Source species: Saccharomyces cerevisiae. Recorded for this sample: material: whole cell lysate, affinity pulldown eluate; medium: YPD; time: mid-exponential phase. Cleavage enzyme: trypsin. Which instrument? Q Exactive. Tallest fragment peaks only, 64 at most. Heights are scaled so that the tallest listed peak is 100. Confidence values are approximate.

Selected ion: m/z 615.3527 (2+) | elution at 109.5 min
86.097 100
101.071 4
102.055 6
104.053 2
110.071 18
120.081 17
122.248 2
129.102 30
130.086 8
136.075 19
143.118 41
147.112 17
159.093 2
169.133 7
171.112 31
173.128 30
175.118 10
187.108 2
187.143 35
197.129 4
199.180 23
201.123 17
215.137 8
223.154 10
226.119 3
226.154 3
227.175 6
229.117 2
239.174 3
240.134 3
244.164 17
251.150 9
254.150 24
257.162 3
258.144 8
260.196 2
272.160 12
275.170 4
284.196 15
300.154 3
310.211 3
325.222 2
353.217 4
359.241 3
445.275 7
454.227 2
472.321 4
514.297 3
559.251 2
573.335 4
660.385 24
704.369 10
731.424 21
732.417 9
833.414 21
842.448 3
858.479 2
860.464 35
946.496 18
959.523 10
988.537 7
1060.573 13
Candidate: GLIIEMQGIQK, probability 99%
PTMs: none; Precursor mass error: +4.8 ppm; Explained intensity: 43%; Backbone bonds with an ion: 9 of 10; From protein: Phospholipid-transporting ATPase DNF1 (DNF1, P32660); Position in protein: 822-832; Organism: Saccharomyces cerevisiae; Residues the ladder does not order: G1-L2
Peak annotations:
imm. L/I: 86.097
a2: 143.118
b2: 171.112
y1-H2O: 129.102
y7: 833.414
y8: 946.496
y1: 147.112
b3: 284.196
y6: 704.369
y2-NH3: 258.144
y1-NH3: 130.086
y4: 445.275
imm. E: 102.055
imm. Q: 101.071
y2: 275.170
y5: 573.335
b8: 842.448
imm. M: 104.053